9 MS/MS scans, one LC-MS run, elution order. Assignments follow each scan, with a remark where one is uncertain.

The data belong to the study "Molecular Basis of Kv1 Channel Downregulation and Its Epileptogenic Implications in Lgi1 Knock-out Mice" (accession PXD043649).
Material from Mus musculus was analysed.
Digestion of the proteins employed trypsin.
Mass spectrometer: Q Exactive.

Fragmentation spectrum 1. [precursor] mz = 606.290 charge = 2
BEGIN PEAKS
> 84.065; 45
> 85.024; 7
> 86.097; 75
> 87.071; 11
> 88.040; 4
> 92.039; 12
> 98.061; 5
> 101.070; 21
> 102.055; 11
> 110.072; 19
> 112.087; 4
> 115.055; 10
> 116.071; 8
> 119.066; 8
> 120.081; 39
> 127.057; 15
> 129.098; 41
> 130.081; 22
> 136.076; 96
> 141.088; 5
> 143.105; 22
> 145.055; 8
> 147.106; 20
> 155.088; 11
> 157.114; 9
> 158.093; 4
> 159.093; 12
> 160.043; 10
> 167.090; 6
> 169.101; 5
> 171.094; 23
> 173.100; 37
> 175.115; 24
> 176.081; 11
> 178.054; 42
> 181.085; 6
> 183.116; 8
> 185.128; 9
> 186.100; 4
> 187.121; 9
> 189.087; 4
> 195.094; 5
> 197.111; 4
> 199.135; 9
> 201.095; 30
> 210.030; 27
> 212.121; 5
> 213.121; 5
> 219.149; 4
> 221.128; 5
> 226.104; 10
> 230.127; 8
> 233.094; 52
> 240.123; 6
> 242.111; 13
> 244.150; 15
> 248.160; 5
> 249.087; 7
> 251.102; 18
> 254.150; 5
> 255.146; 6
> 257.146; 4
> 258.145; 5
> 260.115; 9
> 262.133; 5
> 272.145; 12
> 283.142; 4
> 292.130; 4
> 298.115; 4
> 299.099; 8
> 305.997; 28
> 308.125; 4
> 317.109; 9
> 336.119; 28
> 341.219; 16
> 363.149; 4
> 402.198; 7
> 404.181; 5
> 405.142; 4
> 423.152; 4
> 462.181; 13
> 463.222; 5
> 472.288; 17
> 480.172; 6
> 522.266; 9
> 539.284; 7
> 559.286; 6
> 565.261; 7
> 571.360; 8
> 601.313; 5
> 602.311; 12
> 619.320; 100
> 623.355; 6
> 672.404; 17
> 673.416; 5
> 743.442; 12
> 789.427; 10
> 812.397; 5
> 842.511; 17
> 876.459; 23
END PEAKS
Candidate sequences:
  (cam)-YDSGIPPYSR (low)
  YD(cam)SGIPPYSR (very low)
Interpreted peaks, taking the likeliest candidate: 86.097 (imm(L/I)) | 88.040 (imm(D)) | 112.087 (imm(R-NH3)) | 136.076 (imm(Y)) | 158.093 (y1-NH3) | 258.145 (SGI internal) | 308.125 (a2) | 336.119 (b2) | 405.142 (b3-H2O) | 423.152 (b3) | 480.172 (b4) | 522.266 (y4) | 601.313 (y5-H2O) | 619.320 (y5) | 789.427 (y7) | 876.459 (y8)

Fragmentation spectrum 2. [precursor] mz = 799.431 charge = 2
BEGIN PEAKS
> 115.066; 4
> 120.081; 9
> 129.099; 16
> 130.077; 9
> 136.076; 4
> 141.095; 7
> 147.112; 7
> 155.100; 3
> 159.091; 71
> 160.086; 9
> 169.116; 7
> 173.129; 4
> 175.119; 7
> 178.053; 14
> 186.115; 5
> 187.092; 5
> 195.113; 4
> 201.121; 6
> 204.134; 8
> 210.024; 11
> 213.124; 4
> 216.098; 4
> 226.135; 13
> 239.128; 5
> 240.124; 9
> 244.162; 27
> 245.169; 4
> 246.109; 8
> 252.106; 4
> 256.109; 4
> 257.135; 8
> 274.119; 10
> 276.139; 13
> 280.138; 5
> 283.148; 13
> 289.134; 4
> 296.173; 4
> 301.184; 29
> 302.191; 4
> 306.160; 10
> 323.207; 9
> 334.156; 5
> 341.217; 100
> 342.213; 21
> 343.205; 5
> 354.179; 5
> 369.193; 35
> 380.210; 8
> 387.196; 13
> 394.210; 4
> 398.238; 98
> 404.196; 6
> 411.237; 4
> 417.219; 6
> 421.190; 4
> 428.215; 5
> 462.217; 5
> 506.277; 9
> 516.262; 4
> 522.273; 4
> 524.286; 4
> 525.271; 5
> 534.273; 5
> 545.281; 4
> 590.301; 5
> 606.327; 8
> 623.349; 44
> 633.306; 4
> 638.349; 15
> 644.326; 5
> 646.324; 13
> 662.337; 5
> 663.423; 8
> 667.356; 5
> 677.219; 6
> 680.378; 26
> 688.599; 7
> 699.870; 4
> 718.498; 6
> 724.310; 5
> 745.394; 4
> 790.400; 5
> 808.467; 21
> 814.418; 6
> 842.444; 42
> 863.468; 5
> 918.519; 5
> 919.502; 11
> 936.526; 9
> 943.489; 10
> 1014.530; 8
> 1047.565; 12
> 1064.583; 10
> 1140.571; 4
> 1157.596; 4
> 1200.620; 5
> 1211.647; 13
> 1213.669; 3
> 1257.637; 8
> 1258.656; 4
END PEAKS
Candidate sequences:
  LSWFQQK(cam)PGQPPK (moderate)
Interpreted peaks: 120.081 (imm(F)) | 147.112 (y1) | 159.091 (imm(W)) | 173.129 (a2) | 201.121 (b2) | 244.162 (y2) | 323.207 (y3-H2O) | 341.217 (y3) | 369.193 (b3-H2O) | 387.196 (b3) | 411.237 (QK(cam)P internal) | 506.277 (a4) | 516.262 (b4-H2O) | 524.286 (y9-NH3^2) | 534.273 (b4) | 606.327 (y10^2) | 623.349 (y6) | 644.326 (b5-H2O) | 662.337 (b5) | 790.400 (b6) | 808.467 (y7) | 919.502 (y8-NH3) | 936.526 (y8) | 1047.565 (y9-NH3) | 1064.583 (y9) | 1211.647 (y10) | 1257.637 (b10)

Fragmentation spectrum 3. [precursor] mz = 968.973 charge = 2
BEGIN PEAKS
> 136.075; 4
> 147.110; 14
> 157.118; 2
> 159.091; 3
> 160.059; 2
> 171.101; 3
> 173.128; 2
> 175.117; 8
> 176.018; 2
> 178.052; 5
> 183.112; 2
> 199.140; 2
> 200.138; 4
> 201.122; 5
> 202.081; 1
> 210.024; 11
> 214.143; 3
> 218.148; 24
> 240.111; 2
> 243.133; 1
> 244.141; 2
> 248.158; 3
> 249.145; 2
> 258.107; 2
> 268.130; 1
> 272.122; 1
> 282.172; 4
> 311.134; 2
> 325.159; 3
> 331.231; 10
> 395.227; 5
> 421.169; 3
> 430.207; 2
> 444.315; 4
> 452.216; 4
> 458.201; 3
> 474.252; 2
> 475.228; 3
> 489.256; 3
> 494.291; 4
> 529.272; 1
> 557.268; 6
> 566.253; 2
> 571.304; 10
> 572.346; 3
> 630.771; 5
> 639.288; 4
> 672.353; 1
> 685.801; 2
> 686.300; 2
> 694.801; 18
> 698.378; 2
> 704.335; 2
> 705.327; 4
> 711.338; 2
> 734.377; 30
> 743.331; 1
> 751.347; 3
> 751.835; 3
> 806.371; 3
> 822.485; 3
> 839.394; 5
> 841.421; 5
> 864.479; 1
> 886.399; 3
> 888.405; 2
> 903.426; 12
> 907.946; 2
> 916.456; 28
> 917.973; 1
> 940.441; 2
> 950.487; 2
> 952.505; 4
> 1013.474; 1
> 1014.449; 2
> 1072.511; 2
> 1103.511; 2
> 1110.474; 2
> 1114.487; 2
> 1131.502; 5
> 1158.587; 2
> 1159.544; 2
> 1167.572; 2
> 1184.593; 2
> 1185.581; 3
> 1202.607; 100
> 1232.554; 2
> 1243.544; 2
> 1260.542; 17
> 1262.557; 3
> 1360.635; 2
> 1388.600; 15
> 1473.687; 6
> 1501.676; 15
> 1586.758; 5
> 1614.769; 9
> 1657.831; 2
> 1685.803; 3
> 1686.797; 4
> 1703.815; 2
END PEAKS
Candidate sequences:
  ISPFEHQTYC(cam)QRTLR isolated at M+1 (moderate)
  ISPFEHQTYC(cam)Q(deam)RTLR (very low)
Interpreted peaks, taking the likeliest candidate: 136.075 (imm(Y)) | 173.128 (a2) | 175.117 (y1) | 183.112 (b2-H2O) | 201.122 (b2) | 711.338 (b6) | 839.394 (b7) | 903.426 (y14-NH3^2) | 940.441 (b8) | 1103.511 (b9) | 1473.687 (y11-H2O)

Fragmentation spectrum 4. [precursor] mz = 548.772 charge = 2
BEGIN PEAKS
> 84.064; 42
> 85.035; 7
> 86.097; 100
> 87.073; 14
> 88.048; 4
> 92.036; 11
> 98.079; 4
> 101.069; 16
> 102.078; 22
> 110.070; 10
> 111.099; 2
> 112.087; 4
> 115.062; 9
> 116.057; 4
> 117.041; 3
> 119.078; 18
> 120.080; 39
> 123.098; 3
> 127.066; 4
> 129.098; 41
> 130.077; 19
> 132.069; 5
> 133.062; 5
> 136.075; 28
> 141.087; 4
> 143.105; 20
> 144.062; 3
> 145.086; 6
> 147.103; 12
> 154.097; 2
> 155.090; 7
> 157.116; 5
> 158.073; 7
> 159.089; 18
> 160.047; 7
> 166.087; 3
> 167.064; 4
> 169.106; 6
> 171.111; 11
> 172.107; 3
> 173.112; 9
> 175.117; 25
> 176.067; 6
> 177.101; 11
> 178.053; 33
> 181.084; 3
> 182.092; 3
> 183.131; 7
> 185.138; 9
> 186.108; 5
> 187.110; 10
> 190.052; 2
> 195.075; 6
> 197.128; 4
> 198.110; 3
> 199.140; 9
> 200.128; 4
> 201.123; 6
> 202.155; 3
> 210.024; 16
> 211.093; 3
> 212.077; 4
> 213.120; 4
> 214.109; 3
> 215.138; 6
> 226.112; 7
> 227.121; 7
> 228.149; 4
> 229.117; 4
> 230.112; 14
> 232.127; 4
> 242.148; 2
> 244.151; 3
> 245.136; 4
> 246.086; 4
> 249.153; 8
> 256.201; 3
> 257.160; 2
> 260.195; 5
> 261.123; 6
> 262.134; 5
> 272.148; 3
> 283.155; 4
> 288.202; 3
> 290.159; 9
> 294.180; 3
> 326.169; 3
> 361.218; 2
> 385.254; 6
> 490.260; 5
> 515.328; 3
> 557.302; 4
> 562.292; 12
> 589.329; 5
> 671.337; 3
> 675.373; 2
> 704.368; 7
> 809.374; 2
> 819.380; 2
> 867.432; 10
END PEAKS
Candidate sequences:
  TQYFD(cam)PLR (moderate)
Interpreted peaks: 86.097 (imm(L/I)) | 101.069 (imm(Q)) | 112.087 (imm(R-NH3)) | 120.080 (imm(F)) | 136.075 (imm(Y)) | 175.117 (y1) | 230.112 (b2) | 288.202 (y2) | 385.254 (y3) | 557.302 (y4) | 704.368 (y5) | 867.432 (y6)

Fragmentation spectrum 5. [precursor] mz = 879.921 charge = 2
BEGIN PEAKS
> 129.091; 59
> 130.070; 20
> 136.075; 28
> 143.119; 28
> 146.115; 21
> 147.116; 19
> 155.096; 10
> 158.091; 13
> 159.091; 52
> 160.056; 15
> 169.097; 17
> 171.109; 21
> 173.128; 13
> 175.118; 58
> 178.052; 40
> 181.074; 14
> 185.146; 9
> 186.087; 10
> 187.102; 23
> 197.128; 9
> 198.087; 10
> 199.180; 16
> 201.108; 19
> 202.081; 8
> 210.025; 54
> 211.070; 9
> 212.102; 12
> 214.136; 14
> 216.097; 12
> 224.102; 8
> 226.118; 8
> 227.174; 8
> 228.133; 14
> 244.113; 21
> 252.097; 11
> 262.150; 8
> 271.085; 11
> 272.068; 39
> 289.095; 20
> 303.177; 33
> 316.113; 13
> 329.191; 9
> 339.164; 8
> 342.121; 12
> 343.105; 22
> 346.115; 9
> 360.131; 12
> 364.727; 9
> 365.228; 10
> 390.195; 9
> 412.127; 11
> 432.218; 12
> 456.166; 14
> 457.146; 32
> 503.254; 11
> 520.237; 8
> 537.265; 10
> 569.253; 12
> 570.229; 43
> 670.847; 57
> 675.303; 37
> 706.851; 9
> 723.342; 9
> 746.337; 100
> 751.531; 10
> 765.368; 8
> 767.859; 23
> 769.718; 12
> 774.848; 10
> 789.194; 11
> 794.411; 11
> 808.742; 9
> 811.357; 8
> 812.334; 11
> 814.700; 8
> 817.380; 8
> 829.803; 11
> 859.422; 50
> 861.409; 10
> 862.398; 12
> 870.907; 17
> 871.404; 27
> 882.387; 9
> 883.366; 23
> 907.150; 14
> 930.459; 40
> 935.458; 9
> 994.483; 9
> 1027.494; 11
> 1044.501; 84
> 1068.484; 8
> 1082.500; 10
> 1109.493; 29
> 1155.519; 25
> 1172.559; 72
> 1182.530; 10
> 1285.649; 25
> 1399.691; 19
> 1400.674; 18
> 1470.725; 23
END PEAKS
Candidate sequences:
  QC(cam)ANLQNAIAD(cam)AEQR (high)
Interpreted peaks: 158.091 (y1-NH3) | 175.118 (y1) | 186.087 (AN internal) | 228.133 (NL internal) | 271.085 (b2-H2O) | 272.068 (b2-NH3) | 289.095 (b2) | 303.177 (y2) | 342.121 (b3-H2O) | 343.105 (b3-NH3) | 346.115 (C(cam)AN internal) | 360.131 (b3) | 432.218 (y3) | 456.166 (b4-H2O) | 457.146 (b4-NH3) | 503.254 (y4) | 569.253 (b5-H2O) | 570.229 (b5-NH3) | 675.303 (y5) | 746.337 (y6) | 812.334 (b7-NH3) | 859.422 (y7) | 870.907 (p-H2O^2) | 871.404 (p-H2O^2 isotope) | 882.387 (b8-H2O) | 883.366 (b8-NH3) | 930.459 (y8) | 1044.501 (y9) | 1172.559 (y10) | 1285.649 (y11) | 1399.691 (y12) | 1470.725 (y13)

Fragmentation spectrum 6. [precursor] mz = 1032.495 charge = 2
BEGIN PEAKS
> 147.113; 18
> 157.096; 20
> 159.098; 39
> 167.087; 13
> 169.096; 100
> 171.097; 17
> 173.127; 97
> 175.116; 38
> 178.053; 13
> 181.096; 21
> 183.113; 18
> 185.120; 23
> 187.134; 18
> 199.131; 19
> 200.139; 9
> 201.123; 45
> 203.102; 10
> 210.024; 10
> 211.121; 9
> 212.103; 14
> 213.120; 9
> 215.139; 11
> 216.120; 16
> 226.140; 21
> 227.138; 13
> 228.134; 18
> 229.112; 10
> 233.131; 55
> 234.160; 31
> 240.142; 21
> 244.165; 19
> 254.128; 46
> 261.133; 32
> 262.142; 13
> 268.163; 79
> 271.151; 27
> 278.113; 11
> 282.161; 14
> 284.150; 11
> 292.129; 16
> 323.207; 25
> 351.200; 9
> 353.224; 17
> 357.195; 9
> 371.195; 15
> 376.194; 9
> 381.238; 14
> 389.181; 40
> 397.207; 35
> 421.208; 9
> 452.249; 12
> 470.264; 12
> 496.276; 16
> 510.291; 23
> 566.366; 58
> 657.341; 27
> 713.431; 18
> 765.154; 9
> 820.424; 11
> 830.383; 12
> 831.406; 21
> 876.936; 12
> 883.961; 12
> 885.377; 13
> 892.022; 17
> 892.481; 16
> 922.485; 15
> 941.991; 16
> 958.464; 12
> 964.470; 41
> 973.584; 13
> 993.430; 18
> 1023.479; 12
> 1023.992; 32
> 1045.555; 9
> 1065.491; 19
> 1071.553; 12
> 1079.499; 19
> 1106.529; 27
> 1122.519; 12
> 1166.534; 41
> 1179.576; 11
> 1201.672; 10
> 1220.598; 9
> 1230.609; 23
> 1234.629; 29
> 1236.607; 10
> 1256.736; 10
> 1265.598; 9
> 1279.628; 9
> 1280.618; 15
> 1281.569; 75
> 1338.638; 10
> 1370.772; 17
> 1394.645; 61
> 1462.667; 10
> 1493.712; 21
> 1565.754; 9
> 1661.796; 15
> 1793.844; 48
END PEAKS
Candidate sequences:
  NRPSFD(cam)AILYYYQSGGR (very low)
Interpreted peaks: 175.116 (y1) | 254.128 (b2-NH3) | 271.151 (b2) | 376.194 (y4) | 830.383 (y7) | 958.464 (b8) | 993.430 (y8) | 1023.479 (p-H2O^2) | 1023.992 (p-NH3^2) | 1071.553 (b9) | 1106.529 (y9) | 1234.629 (b10) | 1462.667 (y12) | 1793.844 (y15)

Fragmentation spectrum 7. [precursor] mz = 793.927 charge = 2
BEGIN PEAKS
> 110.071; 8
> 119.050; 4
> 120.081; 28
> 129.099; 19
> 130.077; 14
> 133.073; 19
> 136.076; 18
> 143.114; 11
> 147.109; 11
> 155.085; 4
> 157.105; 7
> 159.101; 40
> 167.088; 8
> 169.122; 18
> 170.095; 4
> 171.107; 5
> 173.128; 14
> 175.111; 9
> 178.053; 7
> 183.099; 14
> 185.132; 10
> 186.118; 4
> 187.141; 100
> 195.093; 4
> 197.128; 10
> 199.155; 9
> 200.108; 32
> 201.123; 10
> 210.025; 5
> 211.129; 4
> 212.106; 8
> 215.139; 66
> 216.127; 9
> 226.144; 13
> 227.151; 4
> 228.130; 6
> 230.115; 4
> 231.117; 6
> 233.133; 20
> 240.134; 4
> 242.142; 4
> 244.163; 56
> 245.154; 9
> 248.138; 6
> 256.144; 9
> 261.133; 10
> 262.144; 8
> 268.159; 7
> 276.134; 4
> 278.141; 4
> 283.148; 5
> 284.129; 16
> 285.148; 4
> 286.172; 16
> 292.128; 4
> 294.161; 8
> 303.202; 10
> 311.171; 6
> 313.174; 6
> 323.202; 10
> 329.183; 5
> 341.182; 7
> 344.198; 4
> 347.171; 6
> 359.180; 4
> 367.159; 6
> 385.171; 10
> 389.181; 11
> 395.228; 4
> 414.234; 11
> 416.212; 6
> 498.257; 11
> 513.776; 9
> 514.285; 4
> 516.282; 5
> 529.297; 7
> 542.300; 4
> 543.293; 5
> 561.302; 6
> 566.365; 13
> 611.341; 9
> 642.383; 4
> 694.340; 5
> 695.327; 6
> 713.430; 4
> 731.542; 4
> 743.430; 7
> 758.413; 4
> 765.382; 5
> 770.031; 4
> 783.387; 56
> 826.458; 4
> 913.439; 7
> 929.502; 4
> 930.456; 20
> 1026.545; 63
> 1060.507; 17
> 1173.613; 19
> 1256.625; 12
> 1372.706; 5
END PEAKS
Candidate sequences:
  TLAQFPE(cam)TLLGDPK (moderate)
Interpreted peaks: 120.081 (imm(F)) | 197.128 (b2-H2O) | 215.139 (b2) | 244.163 (y2) | 286.172 (b3) | 341.182 (y3-H2O) | 347.171 (AQF internal) | 367.159 (PE(cam)T-H2O internal) | 385.171 (PE(cam)T internal) | 414.234 (b4) | 416.212 (y4) | 498.257 (PE(cam)TL internal) | 513.776 (y9^2) | 514.285 (E(cam)TLL internal) | 529.297 (y5) | 543.293 (b5-H2O) | 561.302 (b5) | 611.341 (PE(cam)TLL internal) | 642.383 (y6) | 743.430 (y7) | 1026.545 (y9) | 1173.613 (y10) | 1372.706 (y12)

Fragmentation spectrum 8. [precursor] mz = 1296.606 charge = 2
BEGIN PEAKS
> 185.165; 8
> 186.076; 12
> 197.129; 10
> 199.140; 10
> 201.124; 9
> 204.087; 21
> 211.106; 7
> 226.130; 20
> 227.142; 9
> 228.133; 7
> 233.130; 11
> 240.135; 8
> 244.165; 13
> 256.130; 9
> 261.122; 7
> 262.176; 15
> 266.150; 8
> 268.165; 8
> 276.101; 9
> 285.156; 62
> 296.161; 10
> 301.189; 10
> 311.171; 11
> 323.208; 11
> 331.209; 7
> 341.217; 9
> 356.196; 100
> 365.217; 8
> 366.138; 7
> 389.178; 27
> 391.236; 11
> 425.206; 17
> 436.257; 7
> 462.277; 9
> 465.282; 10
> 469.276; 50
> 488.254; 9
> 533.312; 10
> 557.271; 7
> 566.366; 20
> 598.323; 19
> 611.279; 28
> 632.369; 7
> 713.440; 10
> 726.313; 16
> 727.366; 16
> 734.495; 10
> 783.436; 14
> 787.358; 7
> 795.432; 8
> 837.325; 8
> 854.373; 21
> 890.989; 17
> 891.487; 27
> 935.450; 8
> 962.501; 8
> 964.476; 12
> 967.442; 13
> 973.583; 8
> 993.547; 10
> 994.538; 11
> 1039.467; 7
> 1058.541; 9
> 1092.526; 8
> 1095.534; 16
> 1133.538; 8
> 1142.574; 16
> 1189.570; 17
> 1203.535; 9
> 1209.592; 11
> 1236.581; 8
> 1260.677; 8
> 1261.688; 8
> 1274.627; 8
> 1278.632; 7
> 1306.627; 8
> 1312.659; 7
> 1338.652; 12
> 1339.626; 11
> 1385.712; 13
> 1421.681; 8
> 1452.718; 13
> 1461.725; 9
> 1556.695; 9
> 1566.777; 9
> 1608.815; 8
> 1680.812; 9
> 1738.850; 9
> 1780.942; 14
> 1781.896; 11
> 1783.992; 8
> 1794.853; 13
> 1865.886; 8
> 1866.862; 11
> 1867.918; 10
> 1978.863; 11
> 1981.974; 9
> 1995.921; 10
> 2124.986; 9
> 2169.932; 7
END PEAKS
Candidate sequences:
  (cam)-VQALEEANNDLENKIQDWYDK (moderate)
Interpreted peaks: 285.156 (b2) | 356.196 (b3) | 425.206 (y3) | 469.276 (b4) | 598.323 (b5) | 611.279 (y4) | 726.313 (y5) | 727.366 (b6) | 837.325 (y6-NH3) | 854.373 (y6) | 967.442 (y7) | 1095.534 (y8) | 1209.592 (y9) | 1236.581 (b11-H2O) | 1338.652 (y10) | 1566.777 (y12) | 1680.812 (y13) | 1738.850 (b15) | 1794.853 (y14) | 1865.886 (y15) | 1981.974 (b17)

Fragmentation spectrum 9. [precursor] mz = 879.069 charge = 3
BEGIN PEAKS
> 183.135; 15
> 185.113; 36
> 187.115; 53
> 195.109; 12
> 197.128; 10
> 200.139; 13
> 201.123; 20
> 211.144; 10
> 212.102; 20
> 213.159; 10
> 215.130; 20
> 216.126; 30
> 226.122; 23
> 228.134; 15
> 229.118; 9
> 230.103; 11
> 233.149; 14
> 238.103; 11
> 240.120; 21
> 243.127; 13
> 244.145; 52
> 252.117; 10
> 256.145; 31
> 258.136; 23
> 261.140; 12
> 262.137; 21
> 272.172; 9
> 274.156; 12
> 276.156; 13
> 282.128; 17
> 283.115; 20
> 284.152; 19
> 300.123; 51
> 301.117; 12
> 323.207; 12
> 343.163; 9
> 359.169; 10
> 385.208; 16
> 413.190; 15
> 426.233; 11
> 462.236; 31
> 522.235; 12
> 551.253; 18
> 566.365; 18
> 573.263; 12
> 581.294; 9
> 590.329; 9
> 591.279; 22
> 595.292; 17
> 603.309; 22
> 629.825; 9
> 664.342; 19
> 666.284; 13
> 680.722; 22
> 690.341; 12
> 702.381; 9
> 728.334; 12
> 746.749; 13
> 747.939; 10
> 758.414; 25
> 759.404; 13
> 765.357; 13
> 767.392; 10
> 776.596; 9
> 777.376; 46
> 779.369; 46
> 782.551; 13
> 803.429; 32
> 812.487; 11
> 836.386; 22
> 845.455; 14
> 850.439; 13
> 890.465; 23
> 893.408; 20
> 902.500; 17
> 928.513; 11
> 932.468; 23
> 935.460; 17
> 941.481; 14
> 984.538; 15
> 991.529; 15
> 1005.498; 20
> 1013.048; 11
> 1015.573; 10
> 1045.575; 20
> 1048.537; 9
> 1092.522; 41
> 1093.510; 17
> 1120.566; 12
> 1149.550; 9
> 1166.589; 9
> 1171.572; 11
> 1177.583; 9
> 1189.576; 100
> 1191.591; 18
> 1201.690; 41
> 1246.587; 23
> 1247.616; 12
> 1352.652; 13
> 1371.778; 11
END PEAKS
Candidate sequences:
  (cam)-SVSLTC(cam)M(ox)INGFYPSDISVEWEK (low)
Interpreted peaks: 226.122 (b2-H2O) | 276.156 (y2) | 426.233 (b4-H2O) | 462.236 (y3) | 573.263 (y4-H2O) | 591.279 (y4) | 595.292 (y10^2) | 690.341 (y5) | 777.376 (y6) | 890.465 (y7) | 1005.498 (y8) | 1092.522 (y9) | 1171.572 (y10-H2O) | 1189.576 (y10) | 1352.652 (y11)